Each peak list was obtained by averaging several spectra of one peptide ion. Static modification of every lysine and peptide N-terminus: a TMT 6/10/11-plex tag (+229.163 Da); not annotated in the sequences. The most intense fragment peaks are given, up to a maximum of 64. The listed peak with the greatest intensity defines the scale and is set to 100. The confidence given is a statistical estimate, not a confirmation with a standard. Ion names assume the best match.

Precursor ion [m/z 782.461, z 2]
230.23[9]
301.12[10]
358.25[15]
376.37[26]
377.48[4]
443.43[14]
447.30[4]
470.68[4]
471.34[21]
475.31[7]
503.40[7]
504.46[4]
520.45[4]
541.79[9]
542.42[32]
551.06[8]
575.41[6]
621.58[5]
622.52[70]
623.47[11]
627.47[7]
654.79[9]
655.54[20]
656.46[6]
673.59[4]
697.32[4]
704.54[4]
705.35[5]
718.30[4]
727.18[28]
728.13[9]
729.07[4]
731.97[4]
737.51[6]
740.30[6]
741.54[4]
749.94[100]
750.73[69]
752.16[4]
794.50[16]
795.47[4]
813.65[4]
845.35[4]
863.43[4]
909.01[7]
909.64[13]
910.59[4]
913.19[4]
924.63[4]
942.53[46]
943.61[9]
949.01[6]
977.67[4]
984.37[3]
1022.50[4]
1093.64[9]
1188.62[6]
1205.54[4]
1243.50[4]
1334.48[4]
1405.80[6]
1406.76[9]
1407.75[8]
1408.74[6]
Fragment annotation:
- y1, 376.37
- y2, 475.31
- y3, 622.52
- y4, 737.51
- y5, 794.50
- y6, 909.64
- y8, 1093.64
- b1, 301.12
- b2, 358.25
- b3, 471.34
- b4, 542.42
- b5, 655.54
- b8, 942.53
- b10, 1188.62
- b8-H2O, 924.63
- a3, 443.43
- a5, 627.47
- y1 13C, 377.48
- y3 13C, 623.47
- b5 13C, 656.46
- y5 13C, 795.47
- y6 13C, 910.59
- b8 13C, 943.61
Proposed sequence: AGIALN[Deamidated]GN[Deamidated]FVK
Reliability: 99%
Modifications: deamidation on N6 and deamidation on N8; Formula: C66[13C]8H120N14[15N]2O20; Monoisotopic mass: 1562.9074 Da; Matched intensity: 47%; Cleavages seen: 10 of 10; Protein match: Glyceraldehyde-3-phosphate dehydrogenase 3, cytosolic (GAPC3, Q43247); Protein's organism: Zea mays

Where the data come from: Derived from Zea mays. Method used for fragmentation: CID. Fragment tolerance: 0.5 m/z.